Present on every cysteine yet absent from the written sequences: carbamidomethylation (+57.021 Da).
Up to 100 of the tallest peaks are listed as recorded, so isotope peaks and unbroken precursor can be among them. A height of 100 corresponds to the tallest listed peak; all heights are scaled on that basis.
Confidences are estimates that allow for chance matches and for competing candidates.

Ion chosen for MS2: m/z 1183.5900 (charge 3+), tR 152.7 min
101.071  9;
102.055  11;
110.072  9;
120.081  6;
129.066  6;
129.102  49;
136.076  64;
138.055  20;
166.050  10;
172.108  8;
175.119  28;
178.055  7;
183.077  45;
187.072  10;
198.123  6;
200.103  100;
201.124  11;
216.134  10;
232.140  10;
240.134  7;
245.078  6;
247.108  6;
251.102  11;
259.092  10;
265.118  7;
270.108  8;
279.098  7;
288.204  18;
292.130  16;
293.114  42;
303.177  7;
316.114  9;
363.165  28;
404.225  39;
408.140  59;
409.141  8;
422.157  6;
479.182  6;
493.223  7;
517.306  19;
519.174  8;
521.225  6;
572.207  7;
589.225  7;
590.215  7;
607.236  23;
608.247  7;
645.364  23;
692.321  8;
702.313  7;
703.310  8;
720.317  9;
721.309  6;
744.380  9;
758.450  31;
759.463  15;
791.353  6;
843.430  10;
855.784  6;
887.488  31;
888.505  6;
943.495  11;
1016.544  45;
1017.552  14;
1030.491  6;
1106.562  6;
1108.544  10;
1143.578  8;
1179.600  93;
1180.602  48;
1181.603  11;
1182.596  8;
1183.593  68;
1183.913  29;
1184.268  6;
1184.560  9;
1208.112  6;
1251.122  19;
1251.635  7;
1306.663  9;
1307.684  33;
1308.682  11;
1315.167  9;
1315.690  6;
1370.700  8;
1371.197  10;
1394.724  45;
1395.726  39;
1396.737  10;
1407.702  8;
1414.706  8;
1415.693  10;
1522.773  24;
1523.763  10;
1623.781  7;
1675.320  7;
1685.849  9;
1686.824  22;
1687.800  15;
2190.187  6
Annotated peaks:
175.119	y1
232.140	y2
303.177	y3
404.225	y4
517.306	y5
645.364	y6
758.450	y7
887.488	y8
1016.544	y9
1179.600	y10
1307.684	y11
1394.724	y12
1522.773	y13
1685.849	y14
843.430	y14^2
943.495	y16^2
1143.578	y20^2
1251.122	y22^2
1315.167	y23^2
1414.706	y25^2
200.103	b2
363.165	b3
607.236	b5
720.317	b6
791.353	b7
1306.663	y23-NH3^2
1370.700	y24-NH3^2
183.077	b2-NH3
589.225	b5-H2O
590.215	b5-NH3
702.313	b6-H2O
1030.491	b9-NH3
172.108	a2
692.321	a6
129.066	internal AG
198.123	internal KS-H2O
201.124	internal SL
216.134	internal KS
245.078	internal ED
259.092	internal EE
265.118	internal YE-CO
292.130	internal QY
293.114	internal YE
408.140	internal YED
422.157	internal YEE
521.225	internal YEDI
101.071	imm Q
102.055	imm E
136.076	imm Y
409.141	internal YED+i
703.310	b6-H2O+i
1017.552	y9+i
1180.602	y10+i
1181.603	y10+2i
1182.596	y10+3i
1251.635	y22^2+i
1308.682	y11+i
1371.197	y24-NH3^2+i
1395.726	y12+i
1396.737	y12+2i
1523.763	y13+i
Candidate: AQYEDIAQKSKAEAESLYQSKYEELQITAGR picked at isotope +1 - high, 85% / other - very low, 15%
Mods: none
Chemical formula: C154H243N41O55
Calculated mass: 3546.7478 Da
Share of listed intensity explained: 72%
Neutral mass: 3547.748 Da (M+1 peak)
Residues the ladder does not order: A1-Q2, E4-D5, S10-K11, A12-E15, S16-L17

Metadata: The biological material was derived from Homo sapiens. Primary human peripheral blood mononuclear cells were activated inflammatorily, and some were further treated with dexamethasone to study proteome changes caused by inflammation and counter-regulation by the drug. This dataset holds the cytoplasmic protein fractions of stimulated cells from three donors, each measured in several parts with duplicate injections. Conditions of this sample: material: peripheral blood mononuclear cells; treatment: inflammatory stimulation; extract: cytoplasmic protein fraction; method: Q Exactive, shotgun LC-MS/MS. Peptides were produced with trypsin as the protease. Fragmentation was carried out by HCD.